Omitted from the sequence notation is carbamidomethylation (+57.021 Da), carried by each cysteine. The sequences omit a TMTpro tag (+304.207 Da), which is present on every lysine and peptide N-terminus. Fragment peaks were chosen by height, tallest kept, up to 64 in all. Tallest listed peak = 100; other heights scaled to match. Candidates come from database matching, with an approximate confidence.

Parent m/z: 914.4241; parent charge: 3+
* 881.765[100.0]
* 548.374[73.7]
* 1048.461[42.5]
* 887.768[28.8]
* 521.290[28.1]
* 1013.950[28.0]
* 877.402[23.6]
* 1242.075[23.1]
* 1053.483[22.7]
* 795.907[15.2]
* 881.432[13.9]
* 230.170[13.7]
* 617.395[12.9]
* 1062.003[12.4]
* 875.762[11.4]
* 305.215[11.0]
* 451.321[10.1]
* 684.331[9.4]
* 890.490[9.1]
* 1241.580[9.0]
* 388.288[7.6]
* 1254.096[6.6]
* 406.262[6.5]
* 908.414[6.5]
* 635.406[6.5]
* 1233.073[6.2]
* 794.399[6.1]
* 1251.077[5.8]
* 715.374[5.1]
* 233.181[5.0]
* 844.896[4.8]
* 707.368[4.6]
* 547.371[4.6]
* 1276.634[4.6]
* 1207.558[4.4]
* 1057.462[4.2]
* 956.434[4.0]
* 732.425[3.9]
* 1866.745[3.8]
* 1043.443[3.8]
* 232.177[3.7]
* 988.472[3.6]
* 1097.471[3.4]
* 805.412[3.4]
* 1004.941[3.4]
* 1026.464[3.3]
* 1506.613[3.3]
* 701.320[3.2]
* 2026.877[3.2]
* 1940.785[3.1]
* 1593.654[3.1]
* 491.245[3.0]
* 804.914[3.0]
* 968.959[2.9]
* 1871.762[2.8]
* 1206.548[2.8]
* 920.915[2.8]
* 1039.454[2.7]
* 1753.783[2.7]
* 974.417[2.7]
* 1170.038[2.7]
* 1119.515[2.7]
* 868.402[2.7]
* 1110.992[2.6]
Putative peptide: TDWSSGDASRPSSDSADS(ph)PK
Reliability: 0.99
PTMs: phosphorylation on S18 | Monoisotopic mass: 2740.2474 Da | Precursor error: +1.1 ppm | Explained intensity: 72% | Backbone bonds with an ion: 13 of 19 | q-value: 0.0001 | Protein match: Rho guanine nucleotide exchange factor 12 (Arhgef12, Q8R4H2) | Species: Mus musculus
Peak labels: 451.32 -> y1+; 548.37 -> y2+; 715.37 -> y3+; 988.47 -> y6+; 844.90 -> y13++; 1110.99 -> y18++; 406.26 -> b1+; 521.29 -> b2+; 707.37 -> b3+; 794.40 -> b4+; 881.43 -> b5+; 1053.48 -> b7+; 684.33 -> b10++; 1753.78 -> b14+; 877.40 -> b14++; 920.92 -> b15++; 956.43 -> b16++; 2026.88 -> b17+; 1013.95 -> b17++; 617.40 -> y3-H3PO4+; 732.43 -> y4-H3PO4+; 890.49 -> y6-H3PO4+; 1276.63 -> y10-H3PO4+; 795.91 -> y13-H3PO4++; 968.96 -> y17-H3PO4++; 1062.00 -> y18-H3PO4++; 1119.52 -> y19-H3PO4++; 868.40 -> b14-H2O++; 1004.94 -> b17-H2O++; 1048.46 -> b18-H3PO4++; 881.77 -> precursor-H3PO4+++; 908.41 -> precursor-H2O+++; 305.22 -> intact tag

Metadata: Sample organism: Mus musculus. Experimental condition: material: whole brain; time: postnatal day 21; extract: phosphopeptide immunoaffinity enrichment. Proteins were subjected to digestion with trypsin. Instrument: Orbitrap Fusion (fragmentation by HCD).